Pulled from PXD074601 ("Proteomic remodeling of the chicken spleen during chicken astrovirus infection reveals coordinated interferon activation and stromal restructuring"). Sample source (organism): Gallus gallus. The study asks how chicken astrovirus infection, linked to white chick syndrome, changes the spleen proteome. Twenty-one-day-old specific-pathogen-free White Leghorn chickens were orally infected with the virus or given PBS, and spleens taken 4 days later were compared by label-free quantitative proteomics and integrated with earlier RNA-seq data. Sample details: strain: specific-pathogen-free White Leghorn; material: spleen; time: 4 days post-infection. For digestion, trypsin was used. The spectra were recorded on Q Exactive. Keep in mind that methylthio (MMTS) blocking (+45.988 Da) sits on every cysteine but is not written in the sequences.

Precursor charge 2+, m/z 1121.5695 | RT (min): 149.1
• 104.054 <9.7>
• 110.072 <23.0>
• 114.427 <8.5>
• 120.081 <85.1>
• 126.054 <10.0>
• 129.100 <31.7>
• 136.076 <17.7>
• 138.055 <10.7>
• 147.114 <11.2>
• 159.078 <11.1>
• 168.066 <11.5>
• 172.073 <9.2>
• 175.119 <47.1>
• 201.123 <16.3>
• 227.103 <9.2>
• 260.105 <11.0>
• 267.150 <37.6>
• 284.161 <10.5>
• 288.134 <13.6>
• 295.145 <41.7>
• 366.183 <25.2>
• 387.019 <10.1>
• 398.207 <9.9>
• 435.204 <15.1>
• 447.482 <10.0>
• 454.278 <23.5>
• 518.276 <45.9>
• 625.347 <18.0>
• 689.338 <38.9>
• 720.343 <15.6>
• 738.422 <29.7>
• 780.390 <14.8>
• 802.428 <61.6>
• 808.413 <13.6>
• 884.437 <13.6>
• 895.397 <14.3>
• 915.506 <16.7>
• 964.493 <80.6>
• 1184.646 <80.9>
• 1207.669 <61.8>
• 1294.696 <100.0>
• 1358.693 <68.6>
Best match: FFASFGNLSSPTAILGNPM[Oxidation]VR - very likely, 90%
Theoretical neutral mass: 2241.1252 Da | Precursor mass error: -0.3 ppm | Explained intensity: 57% | Cleavages seen: 9 of 20 | Measured neutral mass: 2241.124 Da | Order not shown by the fragments: S4-L8, P11-A13, G16-N17, P18-V20
Peak assignments: imm. M (104.05); imm. F (120.08); internal AS (159.08); internal GN (172.07); y1 (175.12); internal LS (201.12); a2 (267.15); b2 (295.15); b3 (366.18); b4-H2O (435.20); y4-CH4SO (454.28); y4 (518.28); y6 (689.34); y7-CH4SO (738.42); y7 (802.43); b8 (884.44); y8 (915.51); y11 (1184.65); y13 (1358.69)